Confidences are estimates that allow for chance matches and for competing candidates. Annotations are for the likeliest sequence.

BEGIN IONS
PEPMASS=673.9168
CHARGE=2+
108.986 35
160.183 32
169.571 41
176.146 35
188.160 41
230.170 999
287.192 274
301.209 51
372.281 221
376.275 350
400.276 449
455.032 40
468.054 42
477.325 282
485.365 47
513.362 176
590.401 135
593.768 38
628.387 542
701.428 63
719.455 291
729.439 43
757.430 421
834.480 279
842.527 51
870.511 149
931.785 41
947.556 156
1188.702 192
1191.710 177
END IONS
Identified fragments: 376.275 = y1+; 477.325 = y2+; 590.401 = y3+; 719.455 = y4+; 834.480 = y5+; 947.556 = y6+; 287.192 = b1+; 400.276 = b2+; 513.362 = b3+; 628.387 = b4+; 757.430 = b5+; 870.511 = b6+; 701.428 = y4-H2O+; 372.281 = a2+; 485.365 = a3+; 729.439 = a5+; 230.170 = cleaved tag
Top hit: (tmt)-GLIDEITK(tmt)
Probability correct: 0.99
Not ruled out: none close
Modifications: a TMT 6/10/11-plex tag on the N-terminus and a TMT 6/10/11-plex tag on K8
Formula: C55[13C]8H109N11[15N]2O18
Matched intensity: 86%
Bond coverage: 7 of 7
Protein's organism: Homo sapiens
Residues whose order the peaks leave open: none

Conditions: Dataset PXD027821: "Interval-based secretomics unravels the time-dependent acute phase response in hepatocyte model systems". The sample is from Homo sapiens. Conditions of this sample: material: secretome (cell culture supernatant). Peptides were produced with trypsin as the protease. Acquisition was done on Q Exactive.